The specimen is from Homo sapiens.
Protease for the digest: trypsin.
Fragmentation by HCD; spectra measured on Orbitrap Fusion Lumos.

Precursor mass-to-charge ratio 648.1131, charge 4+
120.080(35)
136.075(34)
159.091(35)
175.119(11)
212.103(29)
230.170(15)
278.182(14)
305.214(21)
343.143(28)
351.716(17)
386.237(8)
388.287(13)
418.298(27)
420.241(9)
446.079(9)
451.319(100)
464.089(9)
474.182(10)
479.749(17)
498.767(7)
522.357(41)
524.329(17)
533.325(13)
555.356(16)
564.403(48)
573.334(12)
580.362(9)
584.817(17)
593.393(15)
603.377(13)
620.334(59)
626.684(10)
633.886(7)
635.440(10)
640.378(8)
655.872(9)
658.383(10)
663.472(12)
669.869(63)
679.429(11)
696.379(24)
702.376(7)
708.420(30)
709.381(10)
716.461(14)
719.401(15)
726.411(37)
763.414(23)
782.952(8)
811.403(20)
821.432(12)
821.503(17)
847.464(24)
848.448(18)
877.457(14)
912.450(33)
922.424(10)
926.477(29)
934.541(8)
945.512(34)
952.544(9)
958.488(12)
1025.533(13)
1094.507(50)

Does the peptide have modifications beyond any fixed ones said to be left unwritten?
Yes, this peptide carries a TMTpro tag on the N-terminus.

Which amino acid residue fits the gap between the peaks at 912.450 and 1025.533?
Difference 113.083, in line with leucine or isoleucine (L/I) (residue mass 113.084).

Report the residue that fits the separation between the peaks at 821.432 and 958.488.
The peaks are 137.056 apart, matching histidine (H) with residue mass 137.059.

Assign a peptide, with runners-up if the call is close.
(+304.21)-DSSQVHPLAVLLLTDGDVHIR
Posterior probability: 0.99
Other possibilities: nothing close

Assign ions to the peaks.
175.12 y1, 305.21 whole tag, 420.24 b1, 479.75 b6^2, 524.33 y4, 584.82 b8^2, 620.33 b9^2, 669.87 b10^2, 696.38 y6, 726.41 b11^2, 782.95 b12^2, 811.40 y7, 821.43 b5, 912.45 y8, 934.54 y17^2, 958.49 b6, 1025.53 y9

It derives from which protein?
ATP-dependent RNA helicase DHX30 (DHX30, Q7L2E3), residues 1090 to 1110.

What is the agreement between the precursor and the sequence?
The theoretical m/z is 648.1134, which gives an error of -0.5 ppm.

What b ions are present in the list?
b1, b5, b6, b8, b9, b10, b11 and b12.